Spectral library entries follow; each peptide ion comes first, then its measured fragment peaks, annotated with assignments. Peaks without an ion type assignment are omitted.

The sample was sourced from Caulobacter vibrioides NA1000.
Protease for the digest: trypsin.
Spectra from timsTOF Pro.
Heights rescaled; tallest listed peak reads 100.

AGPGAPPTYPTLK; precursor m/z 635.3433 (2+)
283.137, 20% <b4>;
326.180, 12% <a5>;
336.161, 3% <b5-H2O>;
354.177, 42% <b5>;
451.225, 15% <b6>;
458.294, 13% <y4>;
548.286, 3% <b7>;
562.305, 5% <y11-H2O++>;
626.333, 2% <precursor-H2O++>;
657.325, 4% <int(PPTYPT)>;
722.413, 3% <y6>;
819.458, 12% <y7>;
916.516, 100% <y8>;
987.547, 3% <y9>;
1026.558, 2% <y10-H2O>;
1141.623, 78% <y11>
P(correct): 99%

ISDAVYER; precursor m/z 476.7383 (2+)
298.137, 9% <b3-H2O>;
304.160, 3% <y2>;
316.145, 2% <b3>;
373.173, 4% <int(SDAV)>;
450.191, 8% <y3-NH3>;
467.224, 13% <y3>;
566.294, 31% <y4>;
637.328, 50% <y5>;
752.356, 71% <y6>;
821.377, 5% <y7-H2O>;
822.356, 2% <y7-NH3>;
839.386, 100% <y7>
P(correct): 99%

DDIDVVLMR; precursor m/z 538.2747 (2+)
289.131, 6% <y2-NH3>;
344.142, 15% <b3>;
419.248, 9% <y3>;
441.158, 5% <b4-H2O>;
459.167, 11% <b4>;
518.305, 58% <y4>;
529.269, 6% <precursor-H2O++>;
617.374, 43% <y5>;
657.296, 5% <b6>;
732.405, 100% <y6>;
845.495, 21% <y7>
P(correct): 99%

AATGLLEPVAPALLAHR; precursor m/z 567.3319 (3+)
340.185, 5% <int(LEP)>;
383.213, 10% <y3>;
386.237, 14% <a5>;
414.239, 14% <b5>;
424.753, 5% <y8++>;
496.293, 14% <y4>;
609.380, 31% <y5>;
638.358, 6% <b7-H2O>;
680.411, 19% <y6>;
720.418, 7% <y14-NH3++>;
777.474, 100% <y7>;
834.471, 6% <b9-H2O>;
848.510, 41% <y8>;
1044.638, 30% <y10>
P(correct): 99%

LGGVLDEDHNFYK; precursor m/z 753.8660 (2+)
228.134, 2% <b3>;
327.199, 13% <b4>;
412.291, 2% <a5>;
440.286, 4% <b5>;
457.242, 4% <y3>;
555.309, 3% <b6>;
571.296, 2% <y4>;
590.765, 8% <y9++>;
640.300, 2% <y10++>;
668.808, 13% <y11++>;
684.360, 2% <b7>;
697.317, 13% <y12++>;
744.850, 7% <precursor-H2O++>;
952.410, 6% <y7>;
1032.473, 2% <b10-H2O>;
1067.439, 8% <y8>;
1180.521, 8% <y9>;
1197.558, 4% <b11>;
1506.722, 100% <precursor>
P(correct): 99%